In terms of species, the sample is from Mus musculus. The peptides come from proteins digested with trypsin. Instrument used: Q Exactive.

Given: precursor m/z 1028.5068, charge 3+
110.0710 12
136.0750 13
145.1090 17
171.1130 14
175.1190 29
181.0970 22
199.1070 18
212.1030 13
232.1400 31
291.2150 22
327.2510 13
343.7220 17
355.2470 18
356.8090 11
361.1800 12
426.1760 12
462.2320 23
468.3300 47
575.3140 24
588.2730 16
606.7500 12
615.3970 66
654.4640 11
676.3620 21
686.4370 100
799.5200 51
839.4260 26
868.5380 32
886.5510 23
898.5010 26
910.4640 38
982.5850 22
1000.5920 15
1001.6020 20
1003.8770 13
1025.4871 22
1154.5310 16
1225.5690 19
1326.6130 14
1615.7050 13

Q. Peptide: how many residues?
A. 27 residues.

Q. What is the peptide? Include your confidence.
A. [+144.1021]-PIIFALSNPTAQAEC[+57.0215]TAEDAYTLTEGR
Certainty: 0.99

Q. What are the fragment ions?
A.
175.1190  y1
232.1400  y2
361.1800  y3
181.0970  y3++
462.2320  y4
575.3140  y5
676.3620  y6
839.4260  y7
910.4640  y8
1025.4871  y9
1154.5310  y10
1225.5690  y11
1326.6130  y12
1615.7050  y14
355.2470  b2
468.3300  b3
615.3970  b4
686.4370  b5
799.5200  b6
886.5510  b7
1000.5920  b8
868.5380  b7-H2O
982.5850  b8-H2O
327.2510  a2
171.1130  internal PT-CO
199.1070  internal PT
212.1030  internal NP
136.0750  immonium Y
145.1090  intact tag

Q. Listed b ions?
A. b2, b3, b4, b5, b6, b7 and b8.